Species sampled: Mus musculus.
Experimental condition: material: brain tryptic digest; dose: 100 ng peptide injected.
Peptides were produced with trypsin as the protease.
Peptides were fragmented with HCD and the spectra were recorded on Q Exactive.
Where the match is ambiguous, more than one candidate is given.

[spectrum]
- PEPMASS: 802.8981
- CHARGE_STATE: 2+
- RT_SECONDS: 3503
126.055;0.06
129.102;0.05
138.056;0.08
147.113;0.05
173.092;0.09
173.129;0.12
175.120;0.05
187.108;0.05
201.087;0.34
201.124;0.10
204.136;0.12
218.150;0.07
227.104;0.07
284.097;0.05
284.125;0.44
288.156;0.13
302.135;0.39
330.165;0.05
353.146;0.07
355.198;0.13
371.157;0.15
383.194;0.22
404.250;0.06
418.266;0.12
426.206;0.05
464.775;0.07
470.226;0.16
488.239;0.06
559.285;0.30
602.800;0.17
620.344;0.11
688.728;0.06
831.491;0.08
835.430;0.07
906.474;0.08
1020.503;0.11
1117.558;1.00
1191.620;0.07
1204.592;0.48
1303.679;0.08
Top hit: AETVSPGEVDAMTLGK 0.99
Molecular formula: C67H113N17O26S
Calculated mass: 1603.7763 Da
Intensity explained: 81%
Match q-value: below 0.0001
Protein: G protein-regulated inducer of neurite outgrowth 1 (Gprin1, Q3UNH4)
Residues: 491-506
Annotation: 1117.558 (y11), 1204.592 (y12), 284.125 (b3-H2O), 302.135 (b3), 201.087 (b2), 559.285 (y11++), 383.194 (b4-H2O), 602.800 (y12++), 470.226 (b5-H2O), 371.157 (int(SPGE)), 288.156 (int(TVS)), 173.129 (int(TV-CO)), 418.266 (y4), 204.136 (y2), 1020.503 (y10), 620.344 (y6), 201.124 (int(TV)), 173.092 (a2), 1303.679 (y13), 488.239 (b5), 129.102 (y1-H2O), 147.113 (y1), 187.108 (y2-NH3), 330.165 (int(ETV))